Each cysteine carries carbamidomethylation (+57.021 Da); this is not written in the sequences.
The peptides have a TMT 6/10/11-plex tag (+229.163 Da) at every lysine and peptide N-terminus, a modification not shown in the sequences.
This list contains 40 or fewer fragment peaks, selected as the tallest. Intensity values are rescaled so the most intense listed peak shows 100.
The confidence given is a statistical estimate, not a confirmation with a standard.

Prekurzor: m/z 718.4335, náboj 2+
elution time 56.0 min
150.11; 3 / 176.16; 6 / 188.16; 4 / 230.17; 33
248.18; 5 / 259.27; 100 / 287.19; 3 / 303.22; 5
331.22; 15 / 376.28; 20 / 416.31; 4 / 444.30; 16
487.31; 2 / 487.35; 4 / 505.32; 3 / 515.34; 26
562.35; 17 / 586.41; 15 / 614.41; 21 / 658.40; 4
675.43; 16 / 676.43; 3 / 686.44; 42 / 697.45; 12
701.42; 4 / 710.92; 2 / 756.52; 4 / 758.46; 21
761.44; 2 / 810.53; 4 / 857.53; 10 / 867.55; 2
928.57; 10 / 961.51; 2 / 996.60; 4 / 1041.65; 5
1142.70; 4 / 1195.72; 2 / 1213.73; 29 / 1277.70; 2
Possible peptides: {"TLAVM(ox)IGEK": "99%"}
Modified residues: oxidation on M5
Chemical formula: C58[13C]8H116N12[15N]2O18S
Protein match: tRNA pseudouridine synthase B (truB, P32732)
Position in protein: 180-188
Species: Bacillus subtilis
Neutral mass: 1434.852 Da
Residues whose order the peaks leave open: none
Fragment ions:
150.11; 3 [unknown] / 176.16; 6 [unknown] / 188.16; 4 [unknown] / 230.17; 33 [intact tag]
248.18; 5 [unknown] / 259.27; 100 [unknown] / 287.19; 3 [unknown] / 303.22; 5 [a1]
331.22; 15 [b1] / 376.28; 20 [y1] / 416.31; 4 [a2] / 444.30; 16 [b2]
487.31; 2 [y2-H2O] / 487.35; 4 [a3] / 505.32; 3 [y2] / 515.34; 26 [b3]
562.35; 17 [y3] / 586.41; 15 [a4] / 614.41; 21 [b4] / 658.40; 4 [y4-NH3]
675.43; 16 [unknown] / 676.43; 3 [unknown] / 686.44; 42 [p-CH4SO^2] / 697.45; 12 [b5-CH4SO]
701.42; 4 [unknown] / 710.92; 2 [unknown] / 756.52; 4 [unknown] / 758.46; 21 [y5-CH4SO]
761.44; 2 [b5] / 810.53; 4 [b6-CH4SO] / 857.53; 10 [y6-CH4SO] / 867.55; 2 [b7-CH4SO]
928.57; 10 [y7-CH4SO] / 961.51; 2 [unknown] / 996.60; 4 [b8-CH4SO] / 1041.65; 5 [y8-CH4SO]
1142.70; 4 [unknown] / 1195.72; 2 [unknown] / 1213.73; 29 [unknown] / 1277.70; 2 [unknown]

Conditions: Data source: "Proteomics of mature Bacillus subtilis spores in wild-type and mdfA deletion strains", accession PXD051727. The sample was sourced from Bacillus subtilis PY79. Conditions of this sample: strain: PY79; material: mature spores; extract: high pH reversed-phase peptide fraction; fraction: 5. For digestion, trypsin was used. Measured on Orbitrap Fusion.